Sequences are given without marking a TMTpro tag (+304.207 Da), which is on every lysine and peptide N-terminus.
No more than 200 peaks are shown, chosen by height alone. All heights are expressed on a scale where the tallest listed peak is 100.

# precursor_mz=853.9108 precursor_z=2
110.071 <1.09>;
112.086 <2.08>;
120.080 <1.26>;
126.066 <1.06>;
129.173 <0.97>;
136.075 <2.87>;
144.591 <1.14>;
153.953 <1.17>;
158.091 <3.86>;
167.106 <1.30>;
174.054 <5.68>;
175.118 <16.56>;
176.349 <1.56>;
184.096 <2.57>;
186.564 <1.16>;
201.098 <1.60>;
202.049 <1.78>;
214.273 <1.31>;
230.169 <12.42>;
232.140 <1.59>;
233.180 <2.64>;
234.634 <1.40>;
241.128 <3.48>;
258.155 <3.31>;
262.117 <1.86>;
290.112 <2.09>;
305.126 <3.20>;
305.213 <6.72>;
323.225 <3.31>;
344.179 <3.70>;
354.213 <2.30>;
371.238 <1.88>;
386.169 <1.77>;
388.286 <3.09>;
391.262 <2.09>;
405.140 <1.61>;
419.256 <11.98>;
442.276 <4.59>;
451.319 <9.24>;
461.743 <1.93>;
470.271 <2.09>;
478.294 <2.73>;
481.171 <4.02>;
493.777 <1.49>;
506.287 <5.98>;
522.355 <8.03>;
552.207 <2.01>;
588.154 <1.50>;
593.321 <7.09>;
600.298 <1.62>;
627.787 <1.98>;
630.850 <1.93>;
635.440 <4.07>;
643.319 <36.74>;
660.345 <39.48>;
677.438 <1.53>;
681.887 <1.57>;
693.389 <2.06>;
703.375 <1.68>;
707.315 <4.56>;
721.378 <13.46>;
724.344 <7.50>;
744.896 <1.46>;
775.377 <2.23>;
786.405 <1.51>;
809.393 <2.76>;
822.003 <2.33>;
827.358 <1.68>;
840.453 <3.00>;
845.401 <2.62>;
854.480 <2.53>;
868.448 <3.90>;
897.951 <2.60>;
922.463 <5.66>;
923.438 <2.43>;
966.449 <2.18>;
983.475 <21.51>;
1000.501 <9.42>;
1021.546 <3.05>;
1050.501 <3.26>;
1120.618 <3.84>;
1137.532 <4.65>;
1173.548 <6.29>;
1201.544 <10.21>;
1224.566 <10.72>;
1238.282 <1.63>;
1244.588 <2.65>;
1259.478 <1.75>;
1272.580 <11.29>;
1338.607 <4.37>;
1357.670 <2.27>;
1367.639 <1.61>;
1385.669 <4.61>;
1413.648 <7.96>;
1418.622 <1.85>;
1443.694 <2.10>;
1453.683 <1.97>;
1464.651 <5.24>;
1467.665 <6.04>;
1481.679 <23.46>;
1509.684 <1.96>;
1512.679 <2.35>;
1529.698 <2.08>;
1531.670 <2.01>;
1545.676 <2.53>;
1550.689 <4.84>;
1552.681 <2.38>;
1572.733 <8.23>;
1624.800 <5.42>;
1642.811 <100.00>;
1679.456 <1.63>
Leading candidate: NSSQFDW[+31.9898]ALM[+15.9949]R (confidence 90%)
Molecular formula: C67[13C]7H112N18[15N]2O24S; Precursor error: +0.9 ppm; Matched intensity: 40%; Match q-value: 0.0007; Protein: Leucine-rich PPR motif-containing protein, mitochondrial (Lrpprc, Q6PB66); Residues: 78-88; Species: Mus musculus; Precursor neutral mass: 1705.807 Da; Order not fixed by the main ion series: none
Ion assignments: 112.086 immonium R-NH3; 120.080 immonium F; 158.091 y1-NH3; 175.118 y1; 258.155 y2-CH4SO; 305.126 y2-NH3; 305.213 tag ion; 371.238 y3-CH4SO; 391.262 a1; 405.140 internal DW[+31.9898]A; 419.256 b1; 442.276 y4-CH4SO; 478.294 a2; 481.171 internal FDW[+31.9898]; 506.287 b2; 552.207 internal FDW[+31.9898]A; 593.321 b3; 660.345 y5-CH4SO; 693.389 a4; 703.375 b4-H2O; 707.315 y5-NH3; 721.378 b4; 724.344 y5; 775.377 y6-CH4SO; 840.453 a5; 845.401 precursor-NH3(2+); 868.448 b5; 966.449 b6-NH3; 983.475 b6; 1050.501 y8-CH4SO; 1137.532 y9-CH4SO; 1173.548 a7; 1201.544 b7; 1224.566 y10-CH4SO; 1244.588 a8; 1272.580 b8; 1357.670 a9; 1385.669 b9

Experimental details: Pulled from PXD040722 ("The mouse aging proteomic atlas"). Source organism: Mus musculus. Sample details: strain: C57BL/6J; genotype: wild type; mixed in run: ages 6, 15, 24 and 30 months. The protein sample was treated with trypsin for digestion. Note that the instrument was Orbitrap Fusion Lumos.